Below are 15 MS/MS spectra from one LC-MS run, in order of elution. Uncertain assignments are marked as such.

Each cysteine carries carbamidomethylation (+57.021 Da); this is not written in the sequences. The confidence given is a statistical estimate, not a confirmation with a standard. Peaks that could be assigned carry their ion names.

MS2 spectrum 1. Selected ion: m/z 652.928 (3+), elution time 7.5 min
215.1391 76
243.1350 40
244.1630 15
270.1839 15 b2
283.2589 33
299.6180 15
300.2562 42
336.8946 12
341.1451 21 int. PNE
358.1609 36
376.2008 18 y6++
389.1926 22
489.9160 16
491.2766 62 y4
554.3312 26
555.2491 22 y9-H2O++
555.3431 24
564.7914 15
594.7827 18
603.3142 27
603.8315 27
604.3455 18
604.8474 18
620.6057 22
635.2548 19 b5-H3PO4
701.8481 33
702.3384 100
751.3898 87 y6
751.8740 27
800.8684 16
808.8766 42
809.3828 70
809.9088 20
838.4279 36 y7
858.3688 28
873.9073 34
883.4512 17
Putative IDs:
1. HK(+4)S(ph)ES(ph)PCESPYPNEK(+4) (85%)
2. other (15%)
Mods: a SILAC label on K2, phosphorylation on S3, phosphorylation on S5 and a SILAC label on K15
Molecular formula: C75H107[2H]8N21O34P2S
Calculated monoisotopic mass: 1955.7613 Da
Stretches of unproven order: H1-K2, S3-E8, P10-Y11, P12-K15

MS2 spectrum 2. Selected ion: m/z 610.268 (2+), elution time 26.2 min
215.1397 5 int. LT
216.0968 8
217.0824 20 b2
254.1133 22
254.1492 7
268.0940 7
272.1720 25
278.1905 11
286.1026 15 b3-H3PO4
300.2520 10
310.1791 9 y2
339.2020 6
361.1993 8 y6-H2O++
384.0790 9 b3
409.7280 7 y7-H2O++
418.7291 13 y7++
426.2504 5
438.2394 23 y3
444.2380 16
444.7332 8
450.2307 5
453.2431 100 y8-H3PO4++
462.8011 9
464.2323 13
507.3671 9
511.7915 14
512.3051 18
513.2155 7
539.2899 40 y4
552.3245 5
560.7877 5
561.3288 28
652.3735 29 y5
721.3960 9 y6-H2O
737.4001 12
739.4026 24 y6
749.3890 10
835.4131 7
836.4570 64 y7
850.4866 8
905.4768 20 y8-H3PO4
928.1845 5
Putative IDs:
1. SES(ph)PSLTQER(+6) (99%)
Mods: phosphorylation on S3 and a heavy SILAC label on R10
Molecular formula: C39[13C]6H77N14O23P
Calculated monoisotopic mass: 1218.5225 Da
Stretches of unproven order: S1-E2, E9-R10

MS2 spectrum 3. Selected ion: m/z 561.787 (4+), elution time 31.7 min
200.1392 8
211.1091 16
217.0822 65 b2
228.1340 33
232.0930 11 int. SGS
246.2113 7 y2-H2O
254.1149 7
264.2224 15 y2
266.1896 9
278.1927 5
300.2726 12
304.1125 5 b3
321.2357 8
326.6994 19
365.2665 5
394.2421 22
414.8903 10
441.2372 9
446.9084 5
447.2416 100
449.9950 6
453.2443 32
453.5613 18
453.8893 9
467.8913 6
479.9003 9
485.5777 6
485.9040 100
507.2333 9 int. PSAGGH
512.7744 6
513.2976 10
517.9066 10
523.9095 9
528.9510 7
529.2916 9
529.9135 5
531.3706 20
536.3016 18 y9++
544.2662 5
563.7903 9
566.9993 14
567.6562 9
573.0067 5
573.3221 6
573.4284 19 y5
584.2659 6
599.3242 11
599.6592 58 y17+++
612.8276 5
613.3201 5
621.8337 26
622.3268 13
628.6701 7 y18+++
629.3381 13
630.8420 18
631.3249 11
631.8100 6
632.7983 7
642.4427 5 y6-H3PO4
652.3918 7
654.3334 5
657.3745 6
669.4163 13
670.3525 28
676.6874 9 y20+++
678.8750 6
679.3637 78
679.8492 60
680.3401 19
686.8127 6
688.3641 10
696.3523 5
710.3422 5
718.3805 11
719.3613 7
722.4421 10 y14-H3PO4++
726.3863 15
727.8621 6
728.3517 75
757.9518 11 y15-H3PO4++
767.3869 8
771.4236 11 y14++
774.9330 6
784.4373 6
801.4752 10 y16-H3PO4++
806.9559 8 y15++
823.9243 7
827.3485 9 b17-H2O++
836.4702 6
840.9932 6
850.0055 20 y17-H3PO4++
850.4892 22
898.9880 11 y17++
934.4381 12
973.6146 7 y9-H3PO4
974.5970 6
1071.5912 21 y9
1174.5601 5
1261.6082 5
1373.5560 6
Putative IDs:
1. SESGSPSAGGHSK(+4)PPHS(ph)PLVLK(+4) (99%)
Mods: a SILAC label on K13, phosphorylation on S17 and a SILAC label on K22
Molecular formula: C93H143[2H]8N28O34P
Calculated monoisotopic mass: 2243.1187 Da
Stretches of unproven order: S1-E2, P6-S7, G9-K13, P14-S17, P18-V20, L21-K22

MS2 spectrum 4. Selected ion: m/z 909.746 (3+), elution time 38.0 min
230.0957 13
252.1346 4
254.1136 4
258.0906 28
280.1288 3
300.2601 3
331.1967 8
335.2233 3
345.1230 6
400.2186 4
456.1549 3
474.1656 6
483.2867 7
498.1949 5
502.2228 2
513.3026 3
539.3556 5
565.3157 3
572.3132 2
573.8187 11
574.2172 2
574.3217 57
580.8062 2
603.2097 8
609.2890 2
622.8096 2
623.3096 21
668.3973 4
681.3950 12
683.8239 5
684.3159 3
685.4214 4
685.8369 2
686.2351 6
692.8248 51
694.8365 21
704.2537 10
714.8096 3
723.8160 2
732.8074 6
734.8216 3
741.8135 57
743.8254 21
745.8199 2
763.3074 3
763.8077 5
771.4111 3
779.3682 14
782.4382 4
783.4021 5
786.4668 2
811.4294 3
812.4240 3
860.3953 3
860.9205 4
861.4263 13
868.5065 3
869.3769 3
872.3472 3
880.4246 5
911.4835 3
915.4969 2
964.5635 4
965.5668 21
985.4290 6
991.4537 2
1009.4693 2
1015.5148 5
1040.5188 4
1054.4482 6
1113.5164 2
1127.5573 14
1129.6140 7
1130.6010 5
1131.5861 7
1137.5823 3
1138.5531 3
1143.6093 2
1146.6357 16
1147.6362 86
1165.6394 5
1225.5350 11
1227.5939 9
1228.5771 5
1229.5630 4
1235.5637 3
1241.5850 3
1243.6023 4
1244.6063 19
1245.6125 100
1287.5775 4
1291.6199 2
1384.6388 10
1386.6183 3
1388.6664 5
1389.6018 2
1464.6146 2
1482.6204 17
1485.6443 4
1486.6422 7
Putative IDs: not identified

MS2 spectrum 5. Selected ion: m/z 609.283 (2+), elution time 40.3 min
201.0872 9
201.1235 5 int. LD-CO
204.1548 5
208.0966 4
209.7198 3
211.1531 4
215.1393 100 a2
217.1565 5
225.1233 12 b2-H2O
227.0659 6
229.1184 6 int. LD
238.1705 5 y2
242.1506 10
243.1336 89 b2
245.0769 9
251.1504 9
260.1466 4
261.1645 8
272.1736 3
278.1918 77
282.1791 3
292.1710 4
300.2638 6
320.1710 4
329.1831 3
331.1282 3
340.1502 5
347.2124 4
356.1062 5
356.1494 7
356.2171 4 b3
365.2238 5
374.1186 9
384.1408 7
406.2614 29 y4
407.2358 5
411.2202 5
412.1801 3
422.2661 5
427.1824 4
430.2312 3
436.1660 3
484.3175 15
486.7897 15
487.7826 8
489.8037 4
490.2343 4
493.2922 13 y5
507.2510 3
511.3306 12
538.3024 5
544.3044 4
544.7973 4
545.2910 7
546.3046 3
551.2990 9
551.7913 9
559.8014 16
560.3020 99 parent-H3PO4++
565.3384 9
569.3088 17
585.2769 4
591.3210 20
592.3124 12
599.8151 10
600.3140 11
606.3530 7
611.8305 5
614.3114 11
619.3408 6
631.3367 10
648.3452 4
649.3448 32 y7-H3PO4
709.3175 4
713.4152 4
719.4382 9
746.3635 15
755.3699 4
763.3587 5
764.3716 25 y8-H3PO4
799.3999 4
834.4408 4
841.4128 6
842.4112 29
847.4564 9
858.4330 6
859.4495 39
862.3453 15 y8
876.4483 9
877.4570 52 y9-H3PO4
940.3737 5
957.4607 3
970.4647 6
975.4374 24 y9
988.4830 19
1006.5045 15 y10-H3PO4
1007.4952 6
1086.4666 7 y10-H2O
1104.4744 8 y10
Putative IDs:
1. IELDS(ph)SSPASK(+4) (75%)
2. IELDSS(ph)SPASK(+4) (20%)
The fragments leave the site open.

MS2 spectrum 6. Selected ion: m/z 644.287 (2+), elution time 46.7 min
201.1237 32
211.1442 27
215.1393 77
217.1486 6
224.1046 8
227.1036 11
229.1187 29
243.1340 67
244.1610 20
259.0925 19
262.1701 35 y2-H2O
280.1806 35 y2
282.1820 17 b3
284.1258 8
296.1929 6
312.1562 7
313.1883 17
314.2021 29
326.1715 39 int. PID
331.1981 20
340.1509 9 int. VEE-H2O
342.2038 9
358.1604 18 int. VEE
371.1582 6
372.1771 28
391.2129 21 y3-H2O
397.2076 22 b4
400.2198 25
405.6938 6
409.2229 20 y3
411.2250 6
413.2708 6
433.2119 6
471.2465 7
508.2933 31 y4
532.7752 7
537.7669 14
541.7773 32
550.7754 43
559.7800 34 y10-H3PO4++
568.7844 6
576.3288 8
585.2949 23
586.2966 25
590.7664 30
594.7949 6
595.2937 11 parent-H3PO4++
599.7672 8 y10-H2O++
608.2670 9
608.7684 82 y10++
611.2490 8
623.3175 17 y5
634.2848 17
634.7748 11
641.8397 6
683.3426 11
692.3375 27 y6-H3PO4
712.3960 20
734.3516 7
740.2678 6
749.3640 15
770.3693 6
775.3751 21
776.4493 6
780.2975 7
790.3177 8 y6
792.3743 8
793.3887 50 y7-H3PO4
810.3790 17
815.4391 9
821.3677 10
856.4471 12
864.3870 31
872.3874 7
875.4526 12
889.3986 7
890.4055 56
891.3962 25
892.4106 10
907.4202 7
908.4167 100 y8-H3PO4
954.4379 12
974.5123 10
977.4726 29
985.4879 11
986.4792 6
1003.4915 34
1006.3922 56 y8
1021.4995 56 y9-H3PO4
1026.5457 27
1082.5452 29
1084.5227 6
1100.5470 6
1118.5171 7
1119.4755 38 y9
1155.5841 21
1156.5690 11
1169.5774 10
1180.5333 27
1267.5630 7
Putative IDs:
1. APIDTS(ph)DVEEK(+4) (99%)
Mods: phosphorylation on S6 and a SILAC label on K11
Molecular formula: C50H79[2H]4N12O25P
Calculated monoisotopic mass: 1286.5581 Da
Stretches of unproven order: E10-K11

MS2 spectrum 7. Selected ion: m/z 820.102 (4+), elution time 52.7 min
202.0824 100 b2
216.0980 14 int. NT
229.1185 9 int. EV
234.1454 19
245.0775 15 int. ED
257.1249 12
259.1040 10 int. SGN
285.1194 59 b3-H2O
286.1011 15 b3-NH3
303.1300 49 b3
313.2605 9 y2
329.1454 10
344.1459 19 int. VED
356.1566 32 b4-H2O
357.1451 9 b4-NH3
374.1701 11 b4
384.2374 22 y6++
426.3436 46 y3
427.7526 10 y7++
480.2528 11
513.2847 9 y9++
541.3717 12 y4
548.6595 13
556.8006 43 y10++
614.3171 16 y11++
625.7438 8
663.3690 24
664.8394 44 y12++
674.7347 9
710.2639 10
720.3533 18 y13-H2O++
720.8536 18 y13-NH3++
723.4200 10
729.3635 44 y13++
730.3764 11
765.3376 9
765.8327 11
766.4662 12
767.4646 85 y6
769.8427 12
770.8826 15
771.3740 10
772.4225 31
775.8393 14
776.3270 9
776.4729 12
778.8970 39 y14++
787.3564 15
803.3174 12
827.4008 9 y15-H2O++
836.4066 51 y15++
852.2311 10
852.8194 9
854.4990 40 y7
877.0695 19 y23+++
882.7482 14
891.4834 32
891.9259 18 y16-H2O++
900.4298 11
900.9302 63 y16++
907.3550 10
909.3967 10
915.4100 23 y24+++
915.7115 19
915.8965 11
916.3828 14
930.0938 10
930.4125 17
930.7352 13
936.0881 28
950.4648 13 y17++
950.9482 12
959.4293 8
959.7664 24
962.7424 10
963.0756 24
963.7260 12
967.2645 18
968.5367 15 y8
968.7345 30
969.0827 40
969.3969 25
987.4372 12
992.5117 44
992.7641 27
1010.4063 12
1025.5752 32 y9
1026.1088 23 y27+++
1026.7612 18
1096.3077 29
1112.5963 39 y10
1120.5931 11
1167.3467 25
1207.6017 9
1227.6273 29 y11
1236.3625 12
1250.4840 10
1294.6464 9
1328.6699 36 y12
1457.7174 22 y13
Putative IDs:
1. SNTACDGDK(+4)ES(ph)EVEDVETDSGNSPEDLR(+6)K(+4) (99%)
Mods: a SILAC label on K9, phosphorylation on S11, a heavy SILAC label on R28 and a SILAC label on K29
Molecular formula: C118[13C]6H192[2H]8N37O62PS
Calculated monoisotopic mass: 3276.3796 Da
Stretches of unproven order: S1-N2, G7-E12, P24-E25, R28-K29

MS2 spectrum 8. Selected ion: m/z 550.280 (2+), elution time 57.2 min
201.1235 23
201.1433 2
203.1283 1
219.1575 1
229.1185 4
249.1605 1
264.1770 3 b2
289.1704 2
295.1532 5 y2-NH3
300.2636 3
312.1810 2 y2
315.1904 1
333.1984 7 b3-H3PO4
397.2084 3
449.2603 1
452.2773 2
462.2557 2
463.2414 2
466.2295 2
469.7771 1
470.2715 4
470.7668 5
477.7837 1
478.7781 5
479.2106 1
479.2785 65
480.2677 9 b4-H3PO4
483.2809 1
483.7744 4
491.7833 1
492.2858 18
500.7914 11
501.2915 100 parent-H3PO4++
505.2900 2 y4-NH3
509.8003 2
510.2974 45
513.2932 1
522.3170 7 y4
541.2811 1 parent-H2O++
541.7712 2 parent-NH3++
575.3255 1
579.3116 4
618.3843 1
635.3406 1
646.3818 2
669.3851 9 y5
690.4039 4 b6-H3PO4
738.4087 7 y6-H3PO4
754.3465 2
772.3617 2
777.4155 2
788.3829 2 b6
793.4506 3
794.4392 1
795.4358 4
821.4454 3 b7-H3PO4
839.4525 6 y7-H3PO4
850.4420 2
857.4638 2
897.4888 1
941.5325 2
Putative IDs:
1. R(+6)TS(ph)FPLMR(+6) (98%)
Mods: a heavy SILAC label on R1, phosphorylation on S3 and a heavy SILAC label on R8
Molecular formula: C32[13C]12H75N14O14PS
Calculated monoisotopic mass: 1098.5448 Da
Stretches of unproven order: R1-T2, P5-L6, M7-R8

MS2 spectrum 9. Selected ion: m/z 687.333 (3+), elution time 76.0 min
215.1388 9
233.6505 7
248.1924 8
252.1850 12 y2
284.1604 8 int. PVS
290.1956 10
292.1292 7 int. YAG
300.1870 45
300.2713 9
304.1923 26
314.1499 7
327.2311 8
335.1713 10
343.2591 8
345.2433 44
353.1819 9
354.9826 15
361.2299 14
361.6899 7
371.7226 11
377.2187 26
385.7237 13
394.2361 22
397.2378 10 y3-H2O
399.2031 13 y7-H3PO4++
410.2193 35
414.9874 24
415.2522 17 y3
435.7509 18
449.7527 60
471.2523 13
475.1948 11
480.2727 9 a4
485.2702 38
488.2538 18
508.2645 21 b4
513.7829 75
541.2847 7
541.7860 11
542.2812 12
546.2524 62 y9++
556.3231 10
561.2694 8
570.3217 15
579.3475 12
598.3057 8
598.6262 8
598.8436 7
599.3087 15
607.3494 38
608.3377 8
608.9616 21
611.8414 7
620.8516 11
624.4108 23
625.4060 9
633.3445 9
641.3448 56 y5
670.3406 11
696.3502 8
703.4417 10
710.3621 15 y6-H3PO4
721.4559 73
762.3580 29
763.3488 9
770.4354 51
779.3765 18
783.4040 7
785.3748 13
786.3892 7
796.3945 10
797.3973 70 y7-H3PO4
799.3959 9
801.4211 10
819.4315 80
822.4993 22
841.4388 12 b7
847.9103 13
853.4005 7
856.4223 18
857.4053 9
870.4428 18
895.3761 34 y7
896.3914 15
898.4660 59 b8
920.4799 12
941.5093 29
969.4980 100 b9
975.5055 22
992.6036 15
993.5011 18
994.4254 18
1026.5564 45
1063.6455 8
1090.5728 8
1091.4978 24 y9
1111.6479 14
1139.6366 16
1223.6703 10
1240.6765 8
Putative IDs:
1. LWAHVYAGAPVSS(ph)PEYTK(+4) (90%)
2. LWAHVYAGAPVS(ph)SPEYTK(+4) (5%)
The fragments leave the site open.
Mods: phosphorylation on S13 and a SILAC label on K18
Molecular formula: C93H131[2H]4N22O29P
Calculated monoisotopic mass: 2058.9754 Da
Stretches of unproven order: L1-H4, V5-A7, P10-V11, S12-S13, P14-E15, T17-K18

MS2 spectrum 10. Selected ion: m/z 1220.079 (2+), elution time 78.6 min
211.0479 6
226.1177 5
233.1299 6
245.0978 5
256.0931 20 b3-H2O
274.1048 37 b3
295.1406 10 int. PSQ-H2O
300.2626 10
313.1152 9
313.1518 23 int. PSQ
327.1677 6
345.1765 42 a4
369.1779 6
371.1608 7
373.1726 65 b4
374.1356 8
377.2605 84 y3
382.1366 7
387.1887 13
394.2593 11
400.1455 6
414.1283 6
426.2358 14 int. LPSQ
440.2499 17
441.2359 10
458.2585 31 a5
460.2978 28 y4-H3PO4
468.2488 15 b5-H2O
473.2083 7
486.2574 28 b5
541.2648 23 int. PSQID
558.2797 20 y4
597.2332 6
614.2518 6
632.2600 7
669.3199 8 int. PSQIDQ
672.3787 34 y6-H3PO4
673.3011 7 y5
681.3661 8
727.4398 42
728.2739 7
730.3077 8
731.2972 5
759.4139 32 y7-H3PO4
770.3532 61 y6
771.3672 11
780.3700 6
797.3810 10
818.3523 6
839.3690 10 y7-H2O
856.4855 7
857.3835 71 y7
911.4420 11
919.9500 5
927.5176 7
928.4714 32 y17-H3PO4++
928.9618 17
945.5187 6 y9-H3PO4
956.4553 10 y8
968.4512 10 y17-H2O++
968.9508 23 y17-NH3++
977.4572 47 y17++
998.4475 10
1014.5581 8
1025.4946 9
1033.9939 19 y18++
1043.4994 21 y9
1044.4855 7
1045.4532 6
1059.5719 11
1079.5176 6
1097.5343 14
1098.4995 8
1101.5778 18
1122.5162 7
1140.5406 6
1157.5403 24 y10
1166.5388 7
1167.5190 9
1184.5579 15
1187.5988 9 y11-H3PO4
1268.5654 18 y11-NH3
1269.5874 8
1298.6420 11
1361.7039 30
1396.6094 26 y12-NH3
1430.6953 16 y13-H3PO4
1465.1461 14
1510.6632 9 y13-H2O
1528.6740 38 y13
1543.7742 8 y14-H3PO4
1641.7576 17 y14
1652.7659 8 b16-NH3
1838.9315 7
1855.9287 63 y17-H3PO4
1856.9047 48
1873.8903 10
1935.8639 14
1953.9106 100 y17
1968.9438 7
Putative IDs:
1. GTDVLPSQIDQQNSVSPDT(ph)PVR(+6) (99%)
Mods: phosphorylation on T19 and a heavy SILAC label on R22
Molecular formula: C92[13C]6H162N29O41P
Calculated monoisotopic mass: 2438.1422 Da
Stretches of unproven order: G1-D3, P6-Q8, D10-Q12, P20-R22

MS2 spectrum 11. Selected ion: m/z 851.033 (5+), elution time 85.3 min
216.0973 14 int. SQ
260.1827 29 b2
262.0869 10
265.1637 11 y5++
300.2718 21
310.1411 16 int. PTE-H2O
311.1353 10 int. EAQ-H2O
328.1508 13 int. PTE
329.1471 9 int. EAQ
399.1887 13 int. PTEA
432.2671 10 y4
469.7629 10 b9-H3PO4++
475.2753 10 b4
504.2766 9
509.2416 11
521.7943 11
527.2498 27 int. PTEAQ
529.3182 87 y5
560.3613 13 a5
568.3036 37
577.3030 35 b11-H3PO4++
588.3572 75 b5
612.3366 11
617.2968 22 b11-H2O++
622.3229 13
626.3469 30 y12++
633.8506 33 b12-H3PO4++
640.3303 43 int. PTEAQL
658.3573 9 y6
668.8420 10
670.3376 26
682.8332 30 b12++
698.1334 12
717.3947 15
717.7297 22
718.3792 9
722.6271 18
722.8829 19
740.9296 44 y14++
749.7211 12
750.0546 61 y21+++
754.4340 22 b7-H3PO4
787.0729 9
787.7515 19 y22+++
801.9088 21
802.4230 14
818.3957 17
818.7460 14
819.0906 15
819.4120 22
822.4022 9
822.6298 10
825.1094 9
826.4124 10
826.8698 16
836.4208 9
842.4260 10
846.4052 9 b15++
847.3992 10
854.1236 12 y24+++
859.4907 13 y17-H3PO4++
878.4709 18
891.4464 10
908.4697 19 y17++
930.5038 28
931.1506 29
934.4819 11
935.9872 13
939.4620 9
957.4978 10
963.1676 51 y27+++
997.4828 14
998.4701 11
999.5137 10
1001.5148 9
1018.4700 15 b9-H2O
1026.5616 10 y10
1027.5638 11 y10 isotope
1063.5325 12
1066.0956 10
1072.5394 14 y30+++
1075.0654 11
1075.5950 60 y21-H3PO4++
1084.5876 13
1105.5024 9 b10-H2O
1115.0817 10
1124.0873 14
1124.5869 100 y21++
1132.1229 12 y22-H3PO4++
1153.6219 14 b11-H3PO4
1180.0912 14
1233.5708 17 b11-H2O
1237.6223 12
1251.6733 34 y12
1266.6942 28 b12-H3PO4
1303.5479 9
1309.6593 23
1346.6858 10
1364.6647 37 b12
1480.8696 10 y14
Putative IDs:
1. R(+6)PSQLPS(ph)PSSQLPTEAQLPPTHPGT(ph)PK(+4)PQGPTLEPPPGR(+6) (80%)
2. other (20%)

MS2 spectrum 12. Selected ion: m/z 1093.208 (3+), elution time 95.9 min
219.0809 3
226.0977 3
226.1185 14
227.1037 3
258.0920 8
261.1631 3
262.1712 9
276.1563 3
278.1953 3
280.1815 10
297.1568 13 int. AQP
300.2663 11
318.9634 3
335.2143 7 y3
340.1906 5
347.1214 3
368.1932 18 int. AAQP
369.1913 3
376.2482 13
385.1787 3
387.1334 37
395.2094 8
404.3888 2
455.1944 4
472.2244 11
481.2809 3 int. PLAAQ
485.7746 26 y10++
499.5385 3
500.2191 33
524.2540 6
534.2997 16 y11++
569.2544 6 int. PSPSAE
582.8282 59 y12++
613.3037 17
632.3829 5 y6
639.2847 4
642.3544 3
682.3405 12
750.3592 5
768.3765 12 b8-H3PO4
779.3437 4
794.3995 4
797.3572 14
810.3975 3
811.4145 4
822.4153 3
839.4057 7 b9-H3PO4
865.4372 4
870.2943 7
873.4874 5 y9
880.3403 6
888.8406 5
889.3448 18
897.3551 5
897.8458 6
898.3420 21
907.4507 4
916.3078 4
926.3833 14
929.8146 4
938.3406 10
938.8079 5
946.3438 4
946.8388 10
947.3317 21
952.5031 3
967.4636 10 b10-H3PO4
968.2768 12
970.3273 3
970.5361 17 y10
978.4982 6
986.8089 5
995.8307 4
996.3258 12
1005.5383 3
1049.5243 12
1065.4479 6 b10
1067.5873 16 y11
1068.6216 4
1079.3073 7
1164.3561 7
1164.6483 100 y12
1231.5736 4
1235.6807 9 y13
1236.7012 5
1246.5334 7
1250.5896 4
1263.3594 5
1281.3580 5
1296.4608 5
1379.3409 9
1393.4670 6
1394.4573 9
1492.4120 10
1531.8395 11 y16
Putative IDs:
1. TVCGS(ph)PLAAQPSPSAELPQAAPPPPGSPSLPGR(+6) (50%)
2. T(ph)VCGSPLAAQPSPSAELPQAAPPPPGSPSLPGR(+6) (35%)
The fragments leave the site open.

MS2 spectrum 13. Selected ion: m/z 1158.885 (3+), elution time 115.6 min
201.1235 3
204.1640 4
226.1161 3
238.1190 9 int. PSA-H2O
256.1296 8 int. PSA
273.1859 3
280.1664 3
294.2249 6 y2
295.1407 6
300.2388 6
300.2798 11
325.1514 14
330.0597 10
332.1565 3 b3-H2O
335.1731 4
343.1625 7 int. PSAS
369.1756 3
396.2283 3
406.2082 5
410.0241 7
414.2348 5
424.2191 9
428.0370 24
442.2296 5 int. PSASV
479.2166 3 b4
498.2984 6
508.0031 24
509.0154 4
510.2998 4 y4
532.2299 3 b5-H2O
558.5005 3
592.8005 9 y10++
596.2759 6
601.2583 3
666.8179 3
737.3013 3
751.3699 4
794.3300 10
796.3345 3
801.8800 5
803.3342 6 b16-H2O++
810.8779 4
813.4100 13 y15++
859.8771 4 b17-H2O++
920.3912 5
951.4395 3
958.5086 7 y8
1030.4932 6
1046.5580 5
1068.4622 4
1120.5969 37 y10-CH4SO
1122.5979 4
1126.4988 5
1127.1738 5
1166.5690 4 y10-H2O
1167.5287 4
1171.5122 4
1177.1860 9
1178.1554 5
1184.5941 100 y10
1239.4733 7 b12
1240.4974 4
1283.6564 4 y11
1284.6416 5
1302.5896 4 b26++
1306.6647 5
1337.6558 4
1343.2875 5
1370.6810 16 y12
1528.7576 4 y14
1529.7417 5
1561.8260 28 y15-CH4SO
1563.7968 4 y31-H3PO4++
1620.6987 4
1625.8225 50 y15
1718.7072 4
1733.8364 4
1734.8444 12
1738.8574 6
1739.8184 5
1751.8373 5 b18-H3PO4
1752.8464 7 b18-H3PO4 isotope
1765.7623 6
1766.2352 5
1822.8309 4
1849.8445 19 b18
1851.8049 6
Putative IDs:
1. YSVEASS(ph)PGHGSPLSSLLPSASVPESM(ox)TISELR(+6) (45%)
2. YSVEASSPGHGS(ph)PLSSLLPSASVPESM(ox)TISELR(+6) (25%)
3. YSVEAS(ph)SPGHGSPLSSLLPSASVPESM(ox)TISELR(+6) (15%)
The fragments leave the site open.

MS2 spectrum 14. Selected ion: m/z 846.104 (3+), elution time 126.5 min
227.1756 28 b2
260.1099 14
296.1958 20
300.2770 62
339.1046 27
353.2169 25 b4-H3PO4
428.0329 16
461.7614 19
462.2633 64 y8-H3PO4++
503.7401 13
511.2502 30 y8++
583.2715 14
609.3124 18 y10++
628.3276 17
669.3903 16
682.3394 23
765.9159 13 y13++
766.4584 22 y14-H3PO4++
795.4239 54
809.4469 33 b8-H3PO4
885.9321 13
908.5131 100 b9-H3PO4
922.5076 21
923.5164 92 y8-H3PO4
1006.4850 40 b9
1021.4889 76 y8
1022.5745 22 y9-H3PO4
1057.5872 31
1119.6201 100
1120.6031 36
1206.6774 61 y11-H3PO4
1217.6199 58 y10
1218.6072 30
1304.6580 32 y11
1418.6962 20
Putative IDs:
1. LLGS(ph)LDEVVLLSPVPELR(+6)DSS(ph)K(+4) (50%)
2. LLGS(ph)LDEVVLLSPVPELR(+6)DS(ph)SK(+4) (40%)
The fragments leave the site open.

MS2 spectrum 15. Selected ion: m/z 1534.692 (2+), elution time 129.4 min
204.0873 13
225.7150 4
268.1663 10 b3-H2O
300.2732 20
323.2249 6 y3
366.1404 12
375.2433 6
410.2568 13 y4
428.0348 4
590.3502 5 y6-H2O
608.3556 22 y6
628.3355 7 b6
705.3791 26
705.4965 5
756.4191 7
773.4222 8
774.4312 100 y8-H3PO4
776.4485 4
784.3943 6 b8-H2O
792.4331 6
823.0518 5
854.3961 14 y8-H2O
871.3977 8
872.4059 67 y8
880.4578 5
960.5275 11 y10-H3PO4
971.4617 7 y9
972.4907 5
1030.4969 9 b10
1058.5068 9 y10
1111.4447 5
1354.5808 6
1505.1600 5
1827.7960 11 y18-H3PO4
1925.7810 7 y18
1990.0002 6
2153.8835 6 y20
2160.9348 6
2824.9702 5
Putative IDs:
1. LTALNDSSLDLSMDSDNSMSVPS(ph)PTSATK(+4) (90%)
Mods: phosphorylation on S23 and a SILAC label on K29
Molecular formula: C121H199[2H]4N32O54PS2
Calculated monoisotopic mass: 3067.3553 Da
Stretches of unproven order: L1-D6, S7-L9, S12-M19, P22-S23, P24-T25, A27-K29

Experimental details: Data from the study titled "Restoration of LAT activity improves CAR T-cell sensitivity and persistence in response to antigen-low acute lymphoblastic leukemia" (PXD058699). organism=Homo sapiens. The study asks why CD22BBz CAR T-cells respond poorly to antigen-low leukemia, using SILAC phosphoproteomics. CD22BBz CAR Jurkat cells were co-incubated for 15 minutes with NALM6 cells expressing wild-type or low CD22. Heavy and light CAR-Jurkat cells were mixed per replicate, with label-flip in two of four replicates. Sample conditions: strain: Jurkat (CD22BBz CAR clone) co-incubated with NALM6; material: cells; time: 15 min co-incubation; extract: phosphopeptides (TiO2 and Fe-NTA enrichment); fraction: high pH fraction 5. The protease here was trypsin. Note that the data were acquired on Q Exactive HF-X with HCD fragmentation.